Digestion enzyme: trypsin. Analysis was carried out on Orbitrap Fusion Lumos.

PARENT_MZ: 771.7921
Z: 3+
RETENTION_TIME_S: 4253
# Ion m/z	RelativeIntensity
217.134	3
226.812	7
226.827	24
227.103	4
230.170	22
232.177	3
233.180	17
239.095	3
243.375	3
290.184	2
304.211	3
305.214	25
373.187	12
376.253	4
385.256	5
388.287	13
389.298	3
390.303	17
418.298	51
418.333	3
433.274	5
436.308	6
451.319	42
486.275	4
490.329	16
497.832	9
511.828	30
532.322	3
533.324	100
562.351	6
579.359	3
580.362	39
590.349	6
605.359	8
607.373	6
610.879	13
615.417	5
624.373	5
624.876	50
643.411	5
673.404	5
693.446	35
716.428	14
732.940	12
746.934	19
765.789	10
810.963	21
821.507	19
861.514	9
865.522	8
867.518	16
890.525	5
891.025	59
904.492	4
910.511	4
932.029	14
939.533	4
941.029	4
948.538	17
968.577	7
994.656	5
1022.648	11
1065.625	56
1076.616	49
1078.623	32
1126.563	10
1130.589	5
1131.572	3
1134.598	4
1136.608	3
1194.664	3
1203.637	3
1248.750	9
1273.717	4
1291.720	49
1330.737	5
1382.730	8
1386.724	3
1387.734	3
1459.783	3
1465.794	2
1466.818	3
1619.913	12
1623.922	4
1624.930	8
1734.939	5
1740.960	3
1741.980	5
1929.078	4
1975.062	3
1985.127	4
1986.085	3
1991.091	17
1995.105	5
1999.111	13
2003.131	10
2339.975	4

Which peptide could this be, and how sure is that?
[TMTpro]-LN[Deamidated]GK[TMTpro]PEPFQLEK[TMTpro] (99%)

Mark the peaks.
internal PE: 227.10
tag ion: 305.21
internal PFQ: 373.19
a1: 390.30
b1: 418.30
y1: 451.32
internal GK[TMTpro]: 490.33
b4²⁺: 511.83
b2: 533.32
a3: 562.35
y2: 580.36
b3: 590.35
internal N[Deamidated]GK[TMTpro]: 605.36
b6²⁺: 624.88
b7²⁺: 673.40
y3: 693.45
internal GK[TMTpro]PE: 716.43
b8²⁺: 746.93
precursor-H2O³⁺: 765.79
b9²⁺: 810.96
y4: 821.51
y10²⁺: 891.03
b11²⁺: 932.03
y11-H2O²⁺: 939.53
y11²⁺: 948.54
y5: 968.58
a4: 994.66
b4: 1022.65
y6: 1065.63
y7: 1194.66
b6: 1248.75
y8-H2O: 1273.72
y8: 1291.72